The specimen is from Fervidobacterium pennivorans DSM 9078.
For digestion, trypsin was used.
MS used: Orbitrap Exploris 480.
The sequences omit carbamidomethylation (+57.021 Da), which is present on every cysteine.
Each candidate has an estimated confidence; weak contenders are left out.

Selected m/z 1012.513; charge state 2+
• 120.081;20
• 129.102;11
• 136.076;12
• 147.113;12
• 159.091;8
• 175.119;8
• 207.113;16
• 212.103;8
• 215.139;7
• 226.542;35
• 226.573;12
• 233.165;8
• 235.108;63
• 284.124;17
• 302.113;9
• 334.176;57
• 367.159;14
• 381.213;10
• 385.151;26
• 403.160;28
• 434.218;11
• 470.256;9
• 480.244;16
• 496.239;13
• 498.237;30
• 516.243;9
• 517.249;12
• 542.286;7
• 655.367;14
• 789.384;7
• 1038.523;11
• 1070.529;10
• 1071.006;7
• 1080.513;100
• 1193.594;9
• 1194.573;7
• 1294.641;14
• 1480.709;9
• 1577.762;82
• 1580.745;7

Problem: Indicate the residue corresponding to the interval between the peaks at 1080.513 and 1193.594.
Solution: The gap equals 113.081 and corresponds to leucine or isoleucine (L/I), which has a residue mass of 113.084.

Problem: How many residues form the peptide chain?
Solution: Its length is 18 residues.

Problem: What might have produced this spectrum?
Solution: SFVLPGETIPSAYLDVCR [0.99]

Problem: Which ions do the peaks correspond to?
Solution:
175.12  y1 +R
434.22  y3 +VC
1080.51  y9
1193.59  y10 +I
1294.64  y11 +T
1480.71  y13 +GE
1577.76  y14 +P
789.38  y14 2+
235.11  b2 +SF
334.18  b3 +V
207.11  a2
215.14  internal TI
284.12  internal PGE
120.08  imm. F
136.08  imm. Y

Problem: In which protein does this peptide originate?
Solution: Corrinoid adenosyltransferase (Ferpe_0369, H9UAG6), residues 103 to 120.

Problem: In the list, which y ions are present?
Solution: y1, y3, y9, y10, y11, y13 and y14.

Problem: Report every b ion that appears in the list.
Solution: b2 and b3.

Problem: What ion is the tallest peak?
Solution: You are looking at y9 at m/z 1080.513, which corresponds to the last 9 residues (PSAYLDVCR), charge 1+.